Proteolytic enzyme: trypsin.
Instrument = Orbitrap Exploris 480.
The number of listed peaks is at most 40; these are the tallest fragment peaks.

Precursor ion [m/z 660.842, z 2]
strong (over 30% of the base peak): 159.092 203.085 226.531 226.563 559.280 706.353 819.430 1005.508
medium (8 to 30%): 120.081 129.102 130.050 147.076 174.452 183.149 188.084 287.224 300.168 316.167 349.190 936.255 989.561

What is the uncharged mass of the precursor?
Computed: 1319.669 Da. Method: (m/z − 1.00728) × 2.

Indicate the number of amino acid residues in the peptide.
11 residues long.

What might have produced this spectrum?
1) MALWLFPEGTR, 0.99

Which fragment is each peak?
120.081 imm F
159.092 imm W
203.085 b2
300.168 int. LW
316.167 b3
559.280 y5
706.353 y6
819.430 y7
1005.508 y8

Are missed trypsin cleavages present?
No missed sites.

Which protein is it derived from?
1-acyl-sn-glycerol-3-phosphate acyltransferase (DAEQUDRAFT_650394, A0A165MRZ3, Daedalea quercina), residues 173 to 183; number of other genes with the same peptide: 1.